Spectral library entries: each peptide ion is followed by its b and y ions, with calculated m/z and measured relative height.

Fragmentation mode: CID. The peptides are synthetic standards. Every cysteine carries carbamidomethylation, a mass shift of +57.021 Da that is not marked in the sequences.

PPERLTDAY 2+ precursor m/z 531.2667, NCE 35
Mz 182.081 Int 90 y1
Mz 195.113 Int 10 b2
Mz 253.118 Int 50 y2
Mz 324.155 Int 20 b3
Mz 347.698 Int 40 b6^2+
Mz 369.693 Int 30 y6^2+
Mz 405.211 Int 999 b7^2+
Mz 440.730 Int 290 b8^2+
Mz 469.193 Int 20 y4
Mz 480.257 Int 40 b4
Mz 482.740 Int 599 y8^2+
Mz 593.341 Int 50 b5
Mz 694.388 Int 70 b6
Mz 738.378 Int 50 y6
Mz 809.415 Int 110 b7
Mz 867.421 Int 80 y7
Mz 880.452 Int 170 b8
Mz 964.473 Int 609 y8

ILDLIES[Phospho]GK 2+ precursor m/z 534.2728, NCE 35
Mz 227.175 Int 350 b2
Mz 342.202 Int 260 b3
Mz 371.133 Int 120 y3
Mz 421.189 Int 310 y7^2+
Mz 455.286 Int 200 b4
Mz 477.731 Int 60 y8^2+
Mz 500.175 Int 240 y4
Mz 568.370 Int 110 b5
Mz 613.259 Int 240 y5
Mz 697.413 Int 90 b6
Mz 726.343 Int 180 y6
Mz 841.370 Int 999 y7
Mz 921.433 Int 40 b8
Mz 954.454 Int 60 y8

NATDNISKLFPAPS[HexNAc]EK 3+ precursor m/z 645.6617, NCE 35
Mz 186.087 Int 40 b2
Mz 416.208 Int 240 y6^2+
Mz 422.712 Int 20 b8^2+
Mz 479.254 Int 160 b9^2+
Mz 489.743 Int 50 y7^2+
Mz 516.205 Int 20 b5
Mz 552.788 Int 609 b10^2+
Mz 601.314 Int 40 b11^2+
Mz 610.332 Int 30 y9^2+
Mz 629.289 Int 60 b6
Mz 636.833 Int 120 b12^2+
Mz 663.320 Int 70 y4
Mz 710.390 Int 10 y11^2+
Mz 716.321 Int 10 b7
Mz 734.357 Int 30 y5
Mz 824.925 Int 70 y13^2+
Mz 830.415 Int 20 b14^2+
Mz 831.409 Int 999 y6
Mz 844.416 Int 50 b8
Mz 875.449 Int 250 y14^2+
Mz 957.500 Int 190 b9
Mz 978.478 Int 20 y7
Mz 1091.562 Int 10 y8
Mz 1104.568 Int 130 b10

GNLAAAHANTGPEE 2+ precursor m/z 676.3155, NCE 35
Mz 277.103 Int 75 y2
Mz 353.685 Int 12 b8^2+
Mz 356.193 Int 75 b4
Mz 374.156 Int 150 y3
Mz 427.230 Int 50 b5
Mz 431.177 Int 175 y4
Mz 461.230 Int 12 b10^2+
Mz 463.204 Int 25 y9^2+
Mz 489.741 Int 287 b11^2+
Mz 498.267 Int 37 b6
Mz 532.225 Int 200 y5
Mz 534.241 Int 100 y11^2+
Mz 538.268 Int 50 b12^2+
Mz 590.783 Int 87 y12^2+
Mz 602.789 Int 999 b13^2+
Mz 635.326 Int 100 b7
Mz 646.268 Int 137 y6
Mz 647.805 Int 12 y13^2+
Mz 706.363 Int 50 b8
Mz 717.305 Int 25 y7
Mz 820.406 Int 175 b9
Mz 854.364 Int 62 y8
Mz 921.454 Int 175 b10
Mz 925.401 Int 37 y9
Mz 978.475 Int 162 b11
Mz 996.438 Int 100 y10
Mz 1067.475 Int 62 y11
Mz 1075.528 Int 250 b12
Mz 1204.571 Int 87 b13

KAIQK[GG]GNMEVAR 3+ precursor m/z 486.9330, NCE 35
Mz 157.115 Int 10 b3^2+
Mz 173.116 Int 20 y3^2+
Mz 175.119 Int 70 y1
Mz 200.139 Int 40 b2
Mz 246.156 Int 130 y2
Mz 303.157 Int 90 y5^2+
Mz 313.223 Int 260 b3
Mz 342.214 Int 70 b5^2+
Mz 345.224 Int 519 y3
Mz 360.179 Int 50 y6^2+
Mz 370.724 Int 70 b6^2+
Mz 388.690 Int 40 y7^2+
Mz 427.746 Int 170 b7^2+
Mz 441.282 Int 170 b4
Mz 474.267 Int 999 y4
Mz 493.266 Int 30 b8^2+
Mz 509.759 Int 360 y8^2+
Mz 557.787 Int 110 b9^2+
Mz 573.788 Int 230 y9^2+
Mz 605.308 Int 519 y5
Mz 607.322 Int 80 b10^2+
Mz 630.330 Int 390 y10^2+
Mz 642.840 Int 30 b11^2+
Mz 665.848 Int 200 y11^2+
Mz 683.420 Int 70 b5
Mz 719.350 Int 150 y6
Mz 740.441 Int 70 b6
Mz 776.372 Int 130 y7
Mz 854.484 Int 40 b7

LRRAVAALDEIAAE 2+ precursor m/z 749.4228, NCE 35
Mz 369.740 Int 30 b7^2+
Mz 426.294 Int 50 b3
Mz 483.796 Int 999 b9^2+
Mz 497.331 Int 20 b4
Mz 532.261 Int 20 y5
Mz 548.317 Int 280 b10^2+
Mz 596.399 Int 30 b5
Mz 604.859 Int 60 b11^2+
Mz 640.378 Int 230 b12^2+
Mz 647.288 Int 20 y6
Mz 667.436 Int 20 b6
Mz 675.896 Int 230 b13^2+
Mz 692.881 Int 70 y13^2+
Mz 738.473 Int 10 b7
Mz 851.557 Int 20 b8
Mz 966.584 Int 120 b9
Mz 1228.653 Int 20 y12

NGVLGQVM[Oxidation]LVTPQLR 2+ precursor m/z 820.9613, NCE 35
Mz 271.140 Int 60 b3
Mz 288.203 Int 40 y2
Mz 384.224 Int 30 b4
Mz 513.314 Int 789 y4
Mz 569.304 Int 30 b6
Mz 614.362 Int 999 y5
Mz 629.353 Int 20 y11^2+
Mz 668.373 Int 70 b7
Mz 685.895 Int 240 y12^2+
Mz 713.430 Int 170 y6
Mz 735.429 Int 40 y13^2+
Mz 763.940 Int 30 y14^2+
Mz 826.515 Int 100 y7
Mz 928.492 Int 80 b9
Mz 973.550 Int 280 y8
Mz 1027.560 Int 490 b10
Mz 1072.618 Int 170 y9
Mz 1128.608 Int 380 b11
Mz 1200.677 Int 50 y10
Mz 1257.698 Int 250 y11
Mz 1353.719 Int 70 b13
Mz 1370.782 Int 110 y12
Mz 1466.804 Int 40 b14

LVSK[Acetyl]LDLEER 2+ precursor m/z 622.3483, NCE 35
Mz 213.160 Int 90 b2
Mz 300.192 Int 30 b3
Mz 304.162 Int 130 y2
Mz 433.204 Int 170 y3
Mz 470.297 Int 70 b4
Mz 472.756 Int 20 y7^2+
Mz 516.272 Int 999 y8^2+
Mz 546.288 Int 140 y4
Mz 565.806 Int 100 y9^2+
Mz 583.381 Int 170 b5
Mz 661.315 Int 490 y5
Mz 698.408 Int 80 b6
Mz 774.399 Int 450 y6
Mz 811.492 Int 90 b7
Mz 940.535 Int 80 b8
Mz 944.505 Int 100 y7
Mz 1031.537 Int 749 y8
Mz 1069.578 Int 50 b9

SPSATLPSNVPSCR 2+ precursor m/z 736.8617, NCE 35
Mz 422.182 Int 10 y3
Mz 444.209 Int 30 b5
Mz 458.719 Int 10 y8^2+
Mz 519.234 Int 310 y4
Mz 557.293 Int 200 b6
Mz 618.303 Int 30 y5
Mz 644.819 Int 10 y12^2+
Mz 819.378 Int 20 y7
Mz 916.431 Int 999 y8
Mz 954.489 Int 160 b10
Mz 1029.515 Int 90 y9
Mz 1130.562 Int 70 y10
Mz 1201.599 Int 10 y11

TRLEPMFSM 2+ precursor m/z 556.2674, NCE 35
Mz 237.090 Int 490 y2
Mz 250.645 Int 10 b4^2+
Mz 258.156 Int 40 b2
Mz 371.240 Int 20 b3
Mz 384.159 Int 160 y3
Mz 438.226 Int 100 b7^2+
Mz 481.742 Int 849 b8^2+
Mz 500.283 Int 919 b4
Mz 515.199 Int 20 y4
Mz 597.336 Int 20 b5
Mz 612.252 Int 789 y5
Mz 728.376 Int 290 b6
Mz 741.295 Int 20 y6
Mz 854.379 Int 60 y7
Mz 875.444 Int 999 b7
Mz 962.476 Int 390 b8

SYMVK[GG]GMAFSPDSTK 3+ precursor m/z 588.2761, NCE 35
Mz 225.613 Int 10 y4^2+
Mz 248.160 Int 10 y2
Mz 251.103 Int 220 b2
Mz 274.140 Int 40 y5^2+
Mz 317.656 Int 60 y6^2+
Mz 335.193 Int 20 y3
Mz 362.178 Int 30 b5^2+
Mz 382.143 Int 240 b3
Mz 390.689 Int 20 b6^2+
Mz 391.190 Int 150 y7^2+
Mz 426.709 Int 80 y8^2+
Mz 450.219 Int 30 y4
Mz 456.209 Int 40 b7^2+
Mz 481.212 Int 240 b4
Mz 491.728 Int 150 b8^2+
Mz 492.229 Int 150 y9^2+
Mz 520.740 Int 150 y10^2+
Mz 547.272 Int 340 y5
Mz 565.262 Int 240 b9^2+
Mz 608.778 Int 50 b10^2+
Mz 634.304 Int 430 y6
Mz 641.808 Int 260 y11^2+
Mz 657.305 Int 20 b11^2+
Mz 691.343 Int 360 y12^2+
Mz 714.818 Int 50 b12^2+
Mz 723.349 Int 140 b5
Mz 756.863 Int 999 y13^2+
Mz 758.334 Int 40 b13^2+
Mz 780.371 Int 50 b6
Mz 781.373 Int 500 y7
Mz 808.858 Int 20 b14^2+
Mz 838.395 Int 30 y14^2+
Mz 852.410 Int 200 y8
Mz 911.411 Int 70 b7
Mz 982.448 Int 90 b8
Mz 983.450 Int 40 y9
Mz 1040.472 Int 30 y10
Mz 1129.517 Int 20 b9